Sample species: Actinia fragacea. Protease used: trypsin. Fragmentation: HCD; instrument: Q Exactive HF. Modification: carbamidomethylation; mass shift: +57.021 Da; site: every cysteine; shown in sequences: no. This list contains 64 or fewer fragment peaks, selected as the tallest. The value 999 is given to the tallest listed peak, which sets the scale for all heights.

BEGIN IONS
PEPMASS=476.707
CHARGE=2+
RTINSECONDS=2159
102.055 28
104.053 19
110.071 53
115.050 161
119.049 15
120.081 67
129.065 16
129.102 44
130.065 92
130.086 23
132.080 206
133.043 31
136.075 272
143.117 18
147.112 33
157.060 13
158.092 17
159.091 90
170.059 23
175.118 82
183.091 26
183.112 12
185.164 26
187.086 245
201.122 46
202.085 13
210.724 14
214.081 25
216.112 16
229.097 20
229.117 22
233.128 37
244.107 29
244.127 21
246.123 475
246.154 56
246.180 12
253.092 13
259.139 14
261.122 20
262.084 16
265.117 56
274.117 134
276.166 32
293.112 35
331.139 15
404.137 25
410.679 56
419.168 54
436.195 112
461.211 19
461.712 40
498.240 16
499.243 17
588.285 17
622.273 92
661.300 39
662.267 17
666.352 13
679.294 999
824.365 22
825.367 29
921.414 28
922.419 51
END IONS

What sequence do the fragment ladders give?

Precursor m/z = 476.707, charge = 2+, neutral mass = 951.399 Da.

y ladder as read from the C-terminus, with water plus a proton (19.018) as the base:
y1 175.118: +156.100 = R
y2 276.166: +101.048 = T
y3 436.195: +160.029 = C(+57.02)
y4 622.273: +186.078 = W
y5 679.294: +57.021 = G
Final y -> MH+: 273.11 = a gap consistent with C(+57.02) + L/I, or S + W

b series, reading in from the N-terminus, initial value a proton (1.007):
b2 274.117: +273.110 = a gap consistent with C(+57.02) + L/I, or S + W
b3 331.139: +57.022 = G

That gives (273.110 Da)GWCTR; these steps do not settle the rest.

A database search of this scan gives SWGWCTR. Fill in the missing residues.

273.110 Da is SW, whose residues add up to 273.111.
Total: 951.402 Da calculated, 951.399 Da from the precursor.

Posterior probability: 0.99
Assignments: 133.043 Imm-C(cam), 158.092 y1-NH3, 159.091 Imm-W, 175.118 y1, 216.112 int(WG-CO), 244.107 int(WG), 246.123 a2, 259.139 y2-NH3, 262.084 int(CT), 274.117 b2, 276.166 y2, 331.139 b3, 404.137 int(GWC), 419.168 y3-NH3, 436.195 y3, 622.273 y4, 662.267 y5-NH3, 679.294 y5